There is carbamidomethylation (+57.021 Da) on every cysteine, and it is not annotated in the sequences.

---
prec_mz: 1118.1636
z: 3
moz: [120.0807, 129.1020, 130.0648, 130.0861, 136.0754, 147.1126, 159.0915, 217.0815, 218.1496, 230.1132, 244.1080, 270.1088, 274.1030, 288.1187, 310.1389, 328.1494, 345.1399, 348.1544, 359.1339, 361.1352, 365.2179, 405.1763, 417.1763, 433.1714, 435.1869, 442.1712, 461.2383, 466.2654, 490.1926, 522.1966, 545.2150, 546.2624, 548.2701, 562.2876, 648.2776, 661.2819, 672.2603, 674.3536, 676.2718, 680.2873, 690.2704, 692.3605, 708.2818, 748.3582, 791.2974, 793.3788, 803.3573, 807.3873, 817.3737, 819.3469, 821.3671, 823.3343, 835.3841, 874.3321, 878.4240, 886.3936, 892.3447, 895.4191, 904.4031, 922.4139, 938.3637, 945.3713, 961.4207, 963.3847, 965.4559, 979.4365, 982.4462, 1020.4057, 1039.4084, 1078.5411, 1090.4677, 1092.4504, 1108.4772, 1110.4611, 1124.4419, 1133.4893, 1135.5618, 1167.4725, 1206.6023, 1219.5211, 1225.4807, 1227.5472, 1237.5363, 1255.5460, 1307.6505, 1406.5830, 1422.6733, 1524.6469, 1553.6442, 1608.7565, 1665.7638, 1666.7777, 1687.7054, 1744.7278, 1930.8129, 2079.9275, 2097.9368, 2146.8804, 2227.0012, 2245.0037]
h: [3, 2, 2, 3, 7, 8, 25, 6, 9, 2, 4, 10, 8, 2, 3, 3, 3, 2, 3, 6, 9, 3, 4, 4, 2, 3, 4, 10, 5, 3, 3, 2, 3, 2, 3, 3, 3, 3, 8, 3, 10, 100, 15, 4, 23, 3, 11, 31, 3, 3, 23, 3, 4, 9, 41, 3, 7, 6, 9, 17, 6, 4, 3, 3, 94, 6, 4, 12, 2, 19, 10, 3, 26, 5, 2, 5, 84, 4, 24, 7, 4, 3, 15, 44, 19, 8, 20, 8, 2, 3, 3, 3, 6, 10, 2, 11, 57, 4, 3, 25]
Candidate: SGESPSYLTGEFPGDYGWDTAGLSADPETFAK
Match probability: 99%
Alternative assignments: none found
Elemental formula: C150H210N34O54 | Monoisotopic mass: 3351.4732 Da | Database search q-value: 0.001 | Order taken from the database: S1-E3, P5-S6, P13-D15, P27-E28
Identified fragments: {"147.1126": "y1", "218.1496": "y2", "365.2179": "y3", "466.2654": "y4", "692.3605": "y6", "807.3873": "y7", "878.4240": "y8", "965.4559": "y9", "1078.5411": "y10", "1135.5618": "y11", "1206.6023": "y12", "1307.6505": "y13", "1422.6733": "y14", "1608.7565": "y15", "1665.7638": "y16", "2097.9368": "y20", "2245.0037": "y21", "274.1030": "b3", "361.1352": "b4", "545.2150": "b6", "708.2818": "b7", "821.3671": "b8", "922.4139": "b9", "979.4365": "b10", "1108.4772": "b11", "1255.5460": "b12", "1524.6469": "b15", "1687.7054": "b16", "1744.7278": "b17", "1930.8129": "b18", "2146.8804": "b20", "129.1020": "y1-H2O", "130.0861": "y1-NH3", "674.3536": "y6-H2O", "2079.9275": "y20-H2O", "2227.0012": "y21-H2O", "690.2704": "b7-H2O", "803.3573": "b8-H2O", "904.4031": "b9-H2O", "961.4207": "b10-H2O", "1090.4677": "b11-H2O", "1237.5363": "b12-H2O", "680.2873": "a7", "1227.5472": "a12", "217.0815": "internal-ES", "230.1132": "internal-TAG", "244.1080": "internal-GW", "270.1088": "internal-PGD", "288.1187": "internal-TGE", "310.1389": "internal-PET-H2O", "328.1494": "internal-PET", "345.1399": "internal-DTAG", "348.1544": "internal-PSY", "359.1339": "internal-GWD", "417.1763": "internal-FPGD", "433.1714": "internal-PGDY", "435.1869": "internal-SPSY", "461.2383": "internal-PSYL", "490.1926": "internal-PGDYG", "522.1966": "internal-DYGW", "562.2876": "internal-PSYLT", "676.2718": "internal-PGDYGW", "120.0807": "Imm-F", "136.0754": "Imm-Y", "159.0915": "Imm-W", "1666.7777": "y16+i"}

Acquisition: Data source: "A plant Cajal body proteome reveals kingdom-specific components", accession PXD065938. Sample from Nicotiana benthamiana. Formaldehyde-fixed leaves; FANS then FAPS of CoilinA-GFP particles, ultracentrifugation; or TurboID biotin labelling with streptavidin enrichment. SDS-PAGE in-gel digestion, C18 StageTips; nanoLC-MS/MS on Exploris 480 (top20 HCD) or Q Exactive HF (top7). Recorded for this sample: material: leaf nuclear fractions and isolated Cajal bodies; extract: fluorescence-activated sorted nuclei and particles, crosslink reversed; method: label-free, Orbitrap Exploris 480, top20 HCD; pooled peak list. Enzymatic digestion was performed using trypsin. Charge deconvolution was applied to those fragments whose charge was readable.